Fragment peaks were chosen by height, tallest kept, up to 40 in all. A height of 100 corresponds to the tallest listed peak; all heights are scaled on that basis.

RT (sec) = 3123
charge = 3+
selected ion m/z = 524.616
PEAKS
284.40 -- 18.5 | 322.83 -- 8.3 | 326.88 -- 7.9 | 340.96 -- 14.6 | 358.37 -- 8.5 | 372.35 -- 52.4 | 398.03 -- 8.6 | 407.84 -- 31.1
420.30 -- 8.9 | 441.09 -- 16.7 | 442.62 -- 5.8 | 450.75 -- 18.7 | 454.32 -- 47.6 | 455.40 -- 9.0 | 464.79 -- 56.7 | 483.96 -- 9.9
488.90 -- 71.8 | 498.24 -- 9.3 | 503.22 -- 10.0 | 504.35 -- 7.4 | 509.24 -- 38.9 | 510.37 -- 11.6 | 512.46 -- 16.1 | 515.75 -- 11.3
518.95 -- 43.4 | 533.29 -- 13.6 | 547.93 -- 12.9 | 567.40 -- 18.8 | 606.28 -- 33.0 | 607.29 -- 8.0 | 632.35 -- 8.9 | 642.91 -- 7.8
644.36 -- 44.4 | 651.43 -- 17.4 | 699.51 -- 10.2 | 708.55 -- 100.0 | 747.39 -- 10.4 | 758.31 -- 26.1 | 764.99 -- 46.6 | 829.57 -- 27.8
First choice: [+229.1629]-TGAFHANPC[+57.0215]VLR
ID confidence: 99%
Chemical formula: C66[13C]4H111N20[15N]O18S; Matched intensity: 39%; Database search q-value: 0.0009; Precursor neutral mass: 1570.826 Da
Peak identities: 644.36 (y5), 758.31 (y6), 829.57 (y7), 483.96 (y8++), 606.28 (b4), 372.35 (b5++), 407.84 (b6++), 464.79 (b7++), 642.91 (b10++), 699.51 (b11++), 322.83 (y5++ or y8+++), 518.95 (precursor-H2O+++), 607.29 (b4 M+1)

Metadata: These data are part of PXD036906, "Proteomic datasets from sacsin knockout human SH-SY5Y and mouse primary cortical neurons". Species sampled: Mus musculus. Protein cleavage by trypsin. Fragmentation: CID. Fragments were measured at unit resolution, so match them within 0.5 m/z.